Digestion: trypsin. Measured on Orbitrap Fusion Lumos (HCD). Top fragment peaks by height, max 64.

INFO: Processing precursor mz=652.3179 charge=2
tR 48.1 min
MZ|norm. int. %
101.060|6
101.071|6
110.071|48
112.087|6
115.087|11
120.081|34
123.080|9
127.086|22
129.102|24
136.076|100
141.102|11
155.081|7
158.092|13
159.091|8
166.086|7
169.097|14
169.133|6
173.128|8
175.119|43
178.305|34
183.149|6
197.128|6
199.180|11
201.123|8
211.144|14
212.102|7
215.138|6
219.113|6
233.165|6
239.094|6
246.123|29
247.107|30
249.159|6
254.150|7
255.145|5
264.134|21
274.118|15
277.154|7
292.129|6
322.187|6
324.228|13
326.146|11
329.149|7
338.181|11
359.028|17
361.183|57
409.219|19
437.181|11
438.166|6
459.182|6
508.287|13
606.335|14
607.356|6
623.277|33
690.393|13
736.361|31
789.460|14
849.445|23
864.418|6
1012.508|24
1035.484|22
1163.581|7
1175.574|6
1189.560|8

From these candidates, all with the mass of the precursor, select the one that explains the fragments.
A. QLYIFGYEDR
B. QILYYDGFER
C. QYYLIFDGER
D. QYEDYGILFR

C, peptide QYYLIFDGER. Matched fragment ions of the b and y series: 2 for A, 3 for B, 8 for C and 5 for D.

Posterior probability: 0.99
Interpreted peaks: a1 = 101.07; R-NH3 immonium = 112.09; F immonium = 120.08; Y immonium = 136.08; y1-NH3 = 158.09; y1 = 175.12; int. YL-CO = 249.16; a2 = 264.13; b2-H2O = 274.12; int. YL = 277.15; b2 = 292.13; y3 = 361.18; b3-H2O = 437.18; b3-NH3 = 438.17; y4-NH3 = 459.18; y5 = 623.28; y6 = 736.36; y7 = 849.45; y8 = 1012.51; y9 = 1175.57